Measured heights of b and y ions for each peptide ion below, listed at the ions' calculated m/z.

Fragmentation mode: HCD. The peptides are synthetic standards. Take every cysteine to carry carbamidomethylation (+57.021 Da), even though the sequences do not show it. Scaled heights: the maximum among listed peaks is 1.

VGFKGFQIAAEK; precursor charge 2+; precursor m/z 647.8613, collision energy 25
m_z=147.113, y=0.22, assignment=y1+
m_z=157.097, y=0.03, assignment=b2+
m_z=304.166, y=0.07, assignment=b3+
m_z=347.193, y=0.19, assignment=y3+
m_z=418.230, y=0.26, assignment=y4+
m_z=432.261, y=0.12, assignment=b4+
m_z=474.769, y=0.14, assignment=b9++
m_z=489.282, y=0.05, assignment=b5+
m_z=496.282, y=0.35, assignment=y9++
m_z=510.287, y=0.03, assignment=b10++
m_z=531.314, y=0.11, assignment=y5+
m_z=569.816, y=0.36, assignment=y10++
m_z=574.809, y=0.03, assignment=b11++
m_z=598.327, y=0.56, assignment=y11++
m_z=636.350, y=0.03, assignment=b6+
m_z=659.372, y=0.08, assignment=y6+
m_z=764.409, y=0.09, assignment=b7+
m_z=806.441, y=0.14, assignment=y7+
m_z=863.462, y=1.00, assignment=y8+
m_z=877.493, y=0.14, assignment=b8+
m_z=948.530, y=0.18, assignment=b9+
m_z=991.557, y=0.18, assignment=y9+
m_z=1019.567, y=0.21, assignment=b10+
m_z=1148.610, y=0.17, assignment=b11+

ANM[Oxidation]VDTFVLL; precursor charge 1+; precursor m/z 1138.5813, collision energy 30
m_z=186.087, y=0.10, assignment=b2+
m_z=333.123, y=1.00, assignment=b3+
m_z=432.191, y=0.26, assignment=b4+
m_z=547.218, y=0.25, assignment=b5+
m_z=648.266, y=0.16, assignment=b6+
m_z=795.334, y=0.42, assignment=b7+
m_z=894.403, y=0.22, assignment=b8+

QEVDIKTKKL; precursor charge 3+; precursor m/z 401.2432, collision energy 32
m_z=132.102, y=0.30, assignment=y1+
m_z=258.108, y=0.09, assignment=b2+
m_z=260.197, y=0.79, assignment=y2+
m_z=309.221, y=0.40, assignment=y5++
m_z=365.763, y=0.74, assignment=y6++
m_z=388.292, y=0.17, assignment=y3+
m_z=423.276, y=0.48, assignment=y7++
m_z=472.811, y=0.23, assignment=y8++
m_z=489.340, y=0.66, assignment=y4+
m_z=535.814, y=0.09, assignment=b9++
m_z=537.332, y=0.05, assignment=y9++
m_z=617.434, y=1.00, assignment=y5+
m_z=730.519, y=0.13, assignment=y6+
m_z=845.545, y=0.16, assignment=y7+

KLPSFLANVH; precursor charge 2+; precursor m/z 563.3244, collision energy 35
m_z=156.077, y=0.87, assignment=y1+
m_z=242.186, y=0.31, assignment=b2+
m_z=255.145, y=0.18, assignment=y2+
m_z=369.188, y=0.22, assignment=y3+
m_z=440.225, y=0.38, assignment=y4+
m_z=442.735, y=0.96, assignment=y8++
m_z=499.277, y=0.07, assignment=y9++
m_z=553.309, y=0.24, assignment=y5+
m_z=700.378, y=0.33, assignment=y6+
m_z=787.410, y=0.42, assignment=y7+
m_z=871.504, y=0.04, assignment=b8+
m_z=884.462, y=1.00, assignment=y8+
m_z=970.572, y=0.04, assignment=b9+
m_z=997.547, y=0.07, assignment=y9+

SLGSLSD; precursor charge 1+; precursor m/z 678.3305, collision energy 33
m_z=201.123, y=1.00, assignment=b2+
m_z=221.077, y=0.49, assignment=y2+
m_z=258.145, y=0.43, assignment=b3+
m_z=334.161, y=0.14, assignment=y3+
m_z=345.177, y=0.81, assignment=b4+
m_z=458.261, y=0.16, assignment=b5+

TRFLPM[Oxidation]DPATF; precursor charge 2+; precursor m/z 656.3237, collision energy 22
m_z=166.086, y=0.19, assignment=y1+
m_z=258.156, y=0.05, assignment=b2+
m_z=267.134, y=0.50, assignment=y2+
m_z=405.224, y=0.03, assignment=b3+
m_z=435.224, y=0.23, assignment=y4+
m_z=439.215, y=0.07, assignment=b7++
m_z=487.742, y=0.18, assignment=b8++
m_z=518.309, y=1.00, assignment=b4+
m_z=523.260, y=0.25, assignment=b9++
m_z=550.251, y=0.06, assignment=y5+
m_z=573.784, y=0.80, assignment=b10++
m_z=762.397, y=0.11, assignment=b6+
m_z=794.339, y=0.53, assignment=y7+
m_z=877.424, y=0.43, assignment=b7+
m_z=907.423, y=0.01, assignment=y8+
m_z=974.476, y=0.01, assignment=b8+
m_z=1045.514, y=0.42, assignment=b9+
m_z=1054.491, y=0.02, assignment=y9+
m_z=1146.561, y=0.11, assignment=b10+

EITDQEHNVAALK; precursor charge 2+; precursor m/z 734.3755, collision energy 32
m_z=147.113, y=0.92, assignment=y1+
m_z=243.134, y=0.41, assignment=b2+
m_z=260.197, y=0.63, assignment=y2+
m_z=331.234, y=0.41, assignment=y3+
m_z=344.182, y=0.06, assignment=b3+
m_z=376.724, y=0.07, assignment=y7++
m_z=402.271, y=0.42, assignment=y4+
m_z=459.209, y=0.05, assignment=b4+
m_z=484.209, y=0.03, assignment=b8++
m_z=501.340, y=0.16, assignment=y5+
m_z=505.275, y=0.11, assignment=y9++
m_z=533.744, y=0.10, assignment=b9++
m_z=562.788, y=0.28, assignment=y10++
m_z=569.262, y=0.10, assignment=b10++
m_z=587.267, y=0.05, assignment=b5+
m_z=613.312, y=1.00, assignment=y11++
m_z=615.382, y=0.40, assignment=y6+
m_z=669.854, y=0.13, assignment=y12++
m_z=752.441, y=0.52, assignment=y7+
m_z=853.369, y=0.10, assignment=b7+
m_z=881.484, y=0.32, assignment=y8+
m_z=967.412, y=0.23, assignment=b8+
m_z=1009.543, y=0.16, assignment=y9+
m_z=1066.480, y=0.18, assignment=b9+
m_z=1124.569, y=0.24, assignment=y10+
m_z=1137.517, y=0.22, assignment=b10+
m_z=1208.554, y=0.30, assignment=b11+
m_z=1225.617, y=0.44, assignment=y11+
m_z=1321.638, y=0.07, assignment=b12+

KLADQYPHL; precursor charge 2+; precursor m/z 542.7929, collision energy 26
m_z=132.102, y=0.02, assignment=y1+
m_z=242.186, y=0.16, assignment=b2+
m_z=269.161, y=0.19, assignment=y2+
m_z=313.223, y=0.06, assignment=b3+
m_z=360.190, y=0.01, assignment=b6++
m_z=366.214, y=0.61, assignment=y3+
m_z=428.250, y=0.28, assignment=b4+
m_z=477.246, y=0.85, assignment=b8++
m_z=478.745, y=0.03, assignment=y8++
m_z=529.277, y=0.12, assignment=y4+
m_z=556.309, y=0.06, assignment=b5+
m_z=657.336, y=0.24, assignment=y5+
m_z=719.372, y=0.29, assignment=b6+
m_z=772.362, y=0.19, assignment=y6+
m_z=816.425, y=0.18, assignment=b7+
m_z=843.400, y=1.00, assignment=y7+
m_z=953.484, y=0.03, assignment=b8+
m_z=956.484, y=0.61, assignment=y8+

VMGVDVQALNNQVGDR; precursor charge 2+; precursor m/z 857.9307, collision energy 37
m_z=175.119, y=0.76, assignment=y1+
m_z=231.116, y=0.70, assignment=b2+
m_z=288.138, y=1.00, assignment=b3+
m_z=290.146, y=0.07, assignment=y2+
m_z=347.167, y=0.40, assignment=y3+
m_z=387.206, y=0.06, assignment=b4+
m_z=446.236, y=0.26, assignment=y4+
m_z=502.233, y=0.25, assignment=b5+
m_z=574.294, y=0.17, assignment=y5+
m_z=601.301, y=0.02, assignment=b6+
m_z=688.337, y=0.29, assignment=y6+
m_z=802.380, y=0.60, assignment=y7+
m_z=915.464, y=0.65, assignment=y8+
m_z=986.501, y=0.96, assignment=y9+
m_z=1114.560, y=0.84, assignment=y10+
m_z=1213.628, y=0.42, assignment=y11+
m_z=1328.655, y=0.67, assignment=y12+
m_z=1427.724, y=0.05, assignment=y13+
m_z=1484.745, y=0.26, assignment=y14+
m_z=1615.786, y=0.02, assignment=y15+

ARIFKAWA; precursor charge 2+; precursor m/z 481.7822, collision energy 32
m_z=228.146, y=0.12, assignment=b2+
m_z=276.134, y=0.39, assignment=y2+
m_z=308.700, y=0.02, assignment=b5++
m_z=341.230, y=0.05, assignment=b3+
m_z=344.219, y=0.28, assignment=b6++
m_z=347.171, y=0.02, assignment=y3+
m_z=437.258, y=0.39, assignment=b7++
m_z=446.264, y=0.30, assignment=y7++
m_z=475.266, y=0.02, assignment=y4+
m_z=488.298, y=0.24, assignment=b4+
m_z=616.393, y=0.85, assignment=b5+
m_z=687.430, y=1.00, assignment=b6+
m_z=735.419, y=0.02, assignment=y6+
m_z=891.520, y=0.02, assignment=y7+